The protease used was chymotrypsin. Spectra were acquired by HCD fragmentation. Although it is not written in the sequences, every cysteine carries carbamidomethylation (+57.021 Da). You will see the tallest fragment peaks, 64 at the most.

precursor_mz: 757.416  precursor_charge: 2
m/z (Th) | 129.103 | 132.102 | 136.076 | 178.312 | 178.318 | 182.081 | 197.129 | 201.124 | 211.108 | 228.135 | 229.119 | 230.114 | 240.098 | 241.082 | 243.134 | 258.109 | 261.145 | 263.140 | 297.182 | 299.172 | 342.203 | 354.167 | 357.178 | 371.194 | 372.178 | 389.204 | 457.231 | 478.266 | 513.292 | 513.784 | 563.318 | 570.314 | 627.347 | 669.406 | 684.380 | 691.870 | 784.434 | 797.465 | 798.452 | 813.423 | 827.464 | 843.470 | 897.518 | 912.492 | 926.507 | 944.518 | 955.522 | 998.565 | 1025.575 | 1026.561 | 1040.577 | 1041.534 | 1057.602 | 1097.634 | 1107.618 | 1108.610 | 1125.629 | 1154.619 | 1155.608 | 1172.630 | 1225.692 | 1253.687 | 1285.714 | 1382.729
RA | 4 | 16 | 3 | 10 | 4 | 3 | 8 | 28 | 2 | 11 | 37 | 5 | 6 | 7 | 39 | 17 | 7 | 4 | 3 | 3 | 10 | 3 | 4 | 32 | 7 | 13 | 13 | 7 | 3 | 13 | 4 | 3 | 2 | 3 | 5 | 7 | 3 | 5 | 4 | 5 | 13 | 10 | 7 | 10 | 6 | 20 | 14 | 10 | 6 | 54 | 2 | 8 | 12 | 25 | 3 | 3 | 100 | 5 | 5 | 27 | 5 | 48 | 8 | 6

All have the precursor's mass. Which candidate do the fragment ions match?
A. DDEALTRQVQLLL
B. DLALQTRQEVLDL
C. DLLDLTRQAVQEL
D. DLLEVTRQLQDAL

C, which is DLLDLTRQAVQEL.

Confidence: 0.99
Assignments: b10 at 1125.629, b9 at 1026.561, b11 at 1253.687, y2-H2O at 243.134, b2 at 229.119, y3-H2O at 371.194, a2 at 201.124, y10 at 1172.630, a10 at 1097.634, y8 at 944.518, int. QE at 258.109, y1 at 132.102, b8 at 955.522, b4 at 457.231, b9^2+ at 513.784, b7 at 827.464, y3 at 389.204, y9 at 1057.602, int. VQ at 228.135, a9 at 998.565, y7 at 843.470, b3 at 342.203, y11 at 1285.714, y2 at 261.145, y3-NH3 at 372.178, b8^2+ at 478.266, b12^2+ at 691.870, int. QE-H2O at 240.098, y8-H2O at 926.507, b12 at 1382.729, y10-NH3 at 1155.608, a11 at 1225.692, y10-H2O at 1154.619, int. QE-CO at 230.114, int. VQE at 357.178, b10^2+ at 563.318, b10-NH3 at 1108.610, int. QAV at 299.172, b5 at 570.314, b10-H2O at 1107.618, b2-H2O at 211.108, y9-NH3 at 1040.577, b11^2+ at 627.347